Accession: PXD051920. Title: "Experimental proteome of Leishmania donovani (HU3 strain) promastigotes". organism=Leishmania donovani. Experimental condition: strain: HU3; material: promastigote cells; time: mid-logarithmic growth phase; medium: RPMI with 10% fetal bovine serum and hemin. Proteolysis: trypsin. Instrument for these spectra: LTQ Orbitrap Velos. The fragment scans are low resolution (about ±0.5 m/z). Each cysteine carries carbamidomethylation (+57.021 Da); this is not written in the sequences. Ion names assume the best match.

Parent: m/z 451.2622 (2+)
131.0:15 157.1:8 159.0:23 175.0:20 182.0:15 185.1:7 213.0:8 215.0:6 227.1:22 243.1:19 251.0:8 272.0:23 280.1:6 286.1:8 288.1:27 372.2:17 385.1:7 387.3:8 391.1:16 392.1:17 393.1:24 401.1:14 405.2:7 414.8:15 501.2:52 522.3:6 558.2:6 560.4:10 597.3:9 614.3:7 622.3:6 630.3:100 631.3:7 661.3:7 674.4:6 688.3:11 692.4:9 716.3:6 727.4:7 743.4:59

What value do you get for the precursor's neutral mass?
It is 900.510 Da, since (m/z − 1.00728) × 2 gives that value.

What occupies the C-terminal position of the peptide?
The residue is arginine (R).

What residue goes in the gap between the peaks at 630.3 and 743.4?
A difference of 113.1 is observed; it matches leucine or isoleucine (L/I), residue mass 113.1.

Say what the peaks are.
131.0,a(2)
157.1,y(1)-H2O
159.0,b(2)
175.0,y(1)
251.0,y(4)²⁺
272.0,b(3)
288.1,y(2)
372.2,y(6)²⁺
387.3,y(3)
401.1,b(4)
501.2,y(4)
597.3,b(6)-NH3
614.3,b(6)
630.3,y(5)
631.3,y(5)+i
727.4,b(7)
743.4,y(6)

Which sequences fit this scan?
SAIENVLR (almost certain, 99%)

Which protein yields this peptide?
Inositol-3-phosphate synthase (LdCL_140020300, A0A3S5H6T1), residues 491 to 498; it is shared, with other genes numbering 3.

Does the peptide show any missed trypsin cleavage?
No missed cleavages.

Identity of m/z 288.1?
The ion observed at m/z 288.1 is y(2). It represents the last 2 residues (LR), charge 1+.